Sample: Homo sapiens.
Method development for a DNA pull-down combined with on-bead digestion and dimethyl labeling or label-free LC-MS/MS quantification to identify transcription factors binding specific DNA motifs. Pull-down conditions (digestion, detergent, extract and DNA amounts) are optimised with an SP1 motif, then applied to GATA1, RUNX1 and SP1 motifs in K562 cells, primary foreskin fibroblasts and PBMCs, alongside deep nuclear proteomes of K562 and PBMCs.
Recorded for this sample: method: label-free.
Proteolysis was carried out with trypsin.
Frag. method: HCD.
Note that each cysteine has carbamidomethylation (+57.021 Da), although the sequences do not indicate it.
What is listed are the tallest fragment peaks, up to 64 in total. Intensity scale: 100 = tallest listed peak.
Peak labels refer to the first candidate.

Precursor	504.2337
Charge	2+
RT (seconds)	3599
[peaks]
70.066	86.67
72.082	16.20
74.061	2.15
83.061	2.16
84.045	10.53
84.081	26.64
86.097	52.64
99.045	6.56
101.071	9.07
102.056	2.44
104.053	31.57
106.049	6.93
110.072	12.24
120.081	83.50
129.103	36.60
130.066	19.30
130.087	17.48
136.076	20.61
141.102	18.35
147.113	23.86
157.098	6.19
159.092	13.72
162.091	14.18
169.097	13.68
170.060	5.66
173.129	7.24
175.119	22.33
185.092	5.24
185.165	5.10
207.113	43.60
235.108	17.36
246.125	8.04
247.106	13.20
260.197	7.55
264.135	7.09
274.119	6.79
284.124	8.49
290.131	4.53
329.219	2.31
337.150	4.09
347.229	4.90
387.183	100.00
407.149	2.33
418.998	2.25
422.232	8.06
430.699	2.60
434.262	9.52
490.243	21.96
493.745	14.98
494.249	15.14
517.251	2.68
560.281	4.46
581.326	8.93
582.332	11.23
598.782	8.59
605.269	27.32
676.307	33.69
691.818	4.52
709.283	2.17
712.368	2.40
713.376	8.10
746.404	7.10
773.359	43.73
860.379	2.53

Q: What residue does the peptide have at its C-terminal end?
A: Arginine, i.e. R.

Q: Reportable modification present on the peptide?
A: No, there is none to report.

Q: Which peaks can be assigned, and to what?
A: 387.183 y6²⁺ | 70.066 Imm-P | 120.081 Imm-F | 773.359 y6 | 207.113 a2 | 676.307 y5 | 605.269 y4 | 175.119 y1 | 490.243 y3 | 141.102 int(PA-CO) | 235.108 b2 | 159.092 Imm-W | 169.097 int(PA) | 84.045 Imm-E-H2O | 284.124 int(PAD) | 157.098 int(SP-CO) | 185.092 int(SP) | 430.699 y7²⁺ | 102.056 Imm-E

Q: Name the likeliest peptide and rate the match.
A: FSPADWER (high, 99%)

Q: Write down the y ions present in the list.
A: y1, y3, y4, y5, y6 and y7.

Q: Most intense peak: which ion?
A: The peak at m/z 387.183 is assigned to y6²⁺, which represents the last 6 residues (PADWER), charge 2+.

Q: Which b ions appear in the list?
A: b2.